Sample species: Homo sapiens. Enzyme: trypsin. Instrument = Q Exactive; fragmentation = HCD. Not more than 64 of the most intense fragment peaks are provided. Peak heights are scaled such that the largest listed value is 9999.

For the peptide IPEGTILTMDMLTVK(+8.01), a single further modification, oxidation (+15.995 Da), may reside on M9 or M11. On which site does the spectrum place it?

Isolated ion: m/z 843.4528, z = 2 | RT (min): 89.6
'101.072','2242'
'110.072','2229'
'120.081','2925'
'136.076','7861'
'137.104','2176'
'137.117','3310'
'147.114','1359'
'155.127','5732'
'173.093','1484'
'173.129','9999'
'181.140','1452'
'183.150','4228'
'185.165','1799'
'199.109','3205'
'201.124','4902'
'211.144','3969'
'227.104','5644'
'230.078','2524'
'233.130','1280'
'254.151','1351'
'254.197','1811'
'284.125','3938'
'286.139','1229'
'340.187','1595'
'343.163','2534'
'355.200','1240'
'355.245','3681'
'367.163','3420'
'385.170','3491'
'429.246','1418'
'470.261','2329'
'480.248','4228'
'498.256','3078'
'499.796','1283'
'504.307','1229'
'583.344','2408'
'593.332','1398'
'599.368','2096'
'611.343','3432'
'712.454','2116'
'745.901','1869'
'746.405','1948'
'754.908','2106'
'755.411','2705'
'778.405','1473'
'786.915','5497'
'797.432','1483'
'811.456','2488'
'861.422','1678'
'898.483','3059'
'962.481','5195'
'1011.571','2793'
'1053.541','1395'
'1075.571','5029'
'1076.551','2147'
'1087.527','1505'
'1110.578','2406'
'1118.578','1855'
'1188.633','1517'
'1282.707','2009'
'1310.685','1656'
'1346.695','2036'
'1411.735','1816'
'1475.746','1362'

A fit to y5 at 599.368 and b10 at 1087.527 is obtained with M9 and not with M11. The site of modification is M9; the peptide is IPEGTILTM(+15.99)DMLTVK(+8.01).

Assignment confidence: fairly high
Annotated peaks:
m/z 137.12: y1-H2O
m/z 155.13: y1
m/z 183.15: a2
m/z 211.14: b2
m/z 254.20: y2
m/z 284.13: PEG internal
m/z 340.19: b3
m/z 355.25: y3
m/z 385.17: PEGT internal
m/z 470.26: a5
m/z 480.25: b5-H2O
m/z 498.26: b5
m/z 583.34: a6
m/z 593.33: b6-H2O
m/z 599.37: y5
m/z 611.34: b6
m/z 754.91: y14-CH4SO²⁺
m/z 755.41: y14-CH4SO²⁺ 13C
m/z 778.41: y14-NH3²⁺
m/z 786.92: y14²⁺
m/z 797.43: y7-CH4SO
m/z 811.46: p-CH4SO²⁺
m/z 861.42: y7
m/z 898.48: y8-CH4SO
m/z 962.48: y8
m/z 1011.57: y9-CH4SO
m/z 1075.57: y9
m/z 1087.53: b10
m/z 1188.63: y10
m/z 1346.70: y12
m/z 1475.75: y13